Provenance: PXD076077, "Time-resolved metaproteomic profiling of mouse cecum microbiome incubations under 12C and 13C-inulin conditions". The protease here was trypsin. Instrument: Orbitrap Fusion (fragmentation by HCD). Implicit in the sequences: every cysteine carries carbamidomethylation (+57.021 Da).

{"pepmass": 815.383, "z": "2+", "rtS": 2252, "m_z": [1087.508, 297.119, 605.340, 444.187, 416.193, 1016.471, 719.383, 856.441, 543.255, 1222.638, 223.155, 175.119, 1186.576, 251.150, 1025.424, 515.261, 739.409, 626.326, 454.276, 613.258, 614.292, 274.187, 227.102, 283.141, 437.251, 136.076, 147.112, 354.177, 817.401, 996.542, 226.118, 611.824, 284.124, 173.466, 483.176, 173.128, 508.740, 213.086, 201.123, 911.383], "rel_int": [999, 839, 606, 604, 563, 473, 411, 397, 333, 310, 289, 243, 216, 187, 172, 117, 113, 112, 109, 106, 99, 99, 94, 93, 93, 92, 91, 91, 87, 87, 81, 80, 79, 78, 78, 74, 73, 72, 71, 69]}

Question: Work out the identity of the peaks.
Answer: 175.119 [y1 +R], 274.187 [y2 +V], 437.251 [y3 +Y], 605.340 [y5 +PA], 719.383 [y6 +N], 856.441 [y7 +H], 1016.471 [y8 +C], 508.740 [y8(2+)], 1087.508 [y9 +A], 1186.576 [y10 +V], 297.119 [b3 +[-17.0265]-QAN], 444.187 [b4 +F], 543.255 [b5 +V], 614.292 [b6 +A], 911.383 [b8 +CH], 1025.424 [b9 +N], 416.193 [a4], 515.261 [a5], 283.141 [int NPA], 483.176 [int ACHN], 136.076 [immonium Y]

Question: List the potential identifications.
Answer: [-17.0265]-QANFVACHNPAYVR
Est. probability: 0.99

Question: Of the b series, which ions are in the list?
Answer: b3, b4, b5, b6, b8 and b9.

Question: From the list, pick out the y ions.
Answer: y1, y2, y3, y5, y6, y7, y8, y9 and y10.

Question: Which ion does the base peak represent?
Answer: m/z 1087.508 is labelled y9, which refers to the last 9 residues (ACHNPAYVR), charge 1+.

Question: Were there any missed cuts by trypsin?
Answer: Missed cleavages: none.